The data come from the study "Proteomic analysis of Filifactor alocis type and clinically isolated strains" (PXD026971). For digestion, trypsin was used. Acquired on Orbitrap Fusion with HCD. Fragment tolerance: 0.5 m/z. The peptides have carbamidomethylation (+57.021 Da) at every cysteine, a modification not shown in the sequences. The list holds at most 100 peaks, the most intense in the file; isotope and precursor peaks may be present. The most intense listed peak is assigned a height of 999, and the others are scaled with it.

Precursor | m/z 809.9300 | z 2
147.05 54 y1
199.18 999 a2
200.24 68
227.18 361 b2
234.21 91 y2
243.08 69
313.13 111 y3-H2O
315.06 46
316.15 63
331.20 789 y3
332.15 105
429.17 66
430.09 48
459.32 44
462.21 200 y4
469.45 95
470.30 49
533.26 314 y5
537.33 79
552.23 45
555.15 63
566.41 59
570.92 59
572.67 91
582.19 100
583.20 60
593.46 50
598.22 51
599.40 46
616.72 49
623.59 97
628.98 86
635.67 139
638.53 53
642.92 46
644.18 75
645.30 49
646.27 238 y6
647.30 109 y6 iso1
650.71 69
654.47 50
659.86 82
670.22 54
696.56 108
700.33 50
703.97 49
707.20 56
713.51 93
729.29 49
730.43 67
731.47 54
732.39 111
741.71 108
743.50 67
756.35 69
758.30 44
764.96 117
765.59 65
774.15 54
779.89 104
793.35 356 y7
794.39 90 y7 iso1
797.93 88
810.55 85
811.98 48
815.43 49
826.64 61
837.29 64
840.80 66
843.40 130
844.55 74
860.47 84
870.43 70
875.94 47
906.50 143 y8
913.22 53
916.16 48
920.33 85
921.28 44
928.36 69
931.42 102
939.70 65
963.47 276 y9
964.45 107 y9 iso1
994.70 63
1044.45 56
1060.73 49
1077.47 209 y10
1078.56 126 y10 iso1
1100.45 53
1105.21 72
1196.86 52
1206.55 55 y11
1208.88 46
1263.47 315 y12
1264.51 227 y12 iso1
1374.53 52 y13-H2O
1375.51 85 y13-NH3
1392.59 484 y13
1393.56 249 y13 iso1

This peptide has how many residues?
It contains 15 residues.

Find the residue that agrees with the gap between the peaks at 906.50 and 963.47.
Observed difference: 56.97. Matching residue: glycine (G). Residue mass: 57.02.

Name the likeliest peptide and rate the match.
LIEGENGLFIAMPSK [99%]

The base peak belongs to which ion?
m/z 199.18: a2, the first 2 residues (LI), charge 1+, minus CO.

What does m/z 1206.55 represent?
m/z 1206.55 is labelled y11, which refers to the last 11 residues (ENGLFIAMPSK), charge 1+.

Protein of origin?
Stage V sporulation protein G (HMPREF0389_00589, D6GSN1), residues 29 to 43.

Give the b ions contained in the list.
b2.